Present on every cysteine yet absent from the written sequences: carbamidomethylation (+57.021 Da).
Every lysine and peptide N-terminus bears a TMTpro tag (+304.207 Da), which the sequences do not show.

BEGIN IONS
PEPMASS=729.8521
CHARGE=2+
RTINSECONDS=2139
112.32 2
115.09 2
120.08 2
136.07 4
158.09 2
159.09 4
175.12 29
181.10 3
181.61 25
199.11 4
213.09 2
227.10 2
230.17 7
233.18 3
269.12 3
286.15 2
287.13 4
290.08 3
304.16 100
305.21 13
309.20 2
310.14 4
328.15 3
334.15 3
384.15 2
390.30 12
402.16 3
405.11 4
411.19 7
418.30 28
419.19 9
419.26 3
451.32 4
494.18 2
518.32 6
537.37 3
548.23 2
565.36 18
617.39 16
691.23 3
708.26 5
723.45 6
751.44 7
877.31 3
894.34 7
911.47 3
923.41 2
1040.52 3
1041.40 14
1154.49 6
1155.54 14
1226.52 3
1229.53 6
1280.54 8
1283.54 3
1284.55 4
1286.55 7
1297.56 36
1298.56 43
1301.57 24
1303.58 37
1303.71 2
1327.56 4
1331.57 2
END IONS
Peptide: LFWCEDER, 0.99
Mods: only the fixed ones
Error: -2.6 ppm
Share of listed intensity explained: 51%
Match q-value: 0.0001
Precursor neutral mass: 1457.690 Da
Residues the ladder does not order: none
Identified fragments: {"immonium F": 120.08, "y1-NH3": 158.09, "immonium W": 159.09, "y1": 175.12, "y2-H2O": 286.15, "y2-NH3": 287.13, "internal CE": 290.08, "y2": 304.16, "whole tag": 305.21, "internal FW": 334.15, "a1": 390.30, "y3-NH3": 402.16, "internal CED": 405.11, "b1": 418.30, "y3": 419.19, "internal FWC": 494.18, "a2": 537.37, "y4": 548.23, "b2": 565.36, "y5-NH3": 691.23, "y5": 708.26, "a3": 723.45, "b3": 751.44, "y6-NH3": 877.31, "y6": 894.34, "b4": 911.47, "b5": 1040.52, "y7": 1041.40, "b6": 1155.54}

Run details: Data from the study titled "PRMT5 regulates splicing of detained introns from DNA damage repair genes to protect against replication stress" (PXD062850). The sample was sourced from Homo sapiens. Recorded for this sample: material: Merkel cell carcinoma cells. The proteins were cleaved with trypsin. Which instrument and fragmentation? Orbitrap Eclipse and HCD.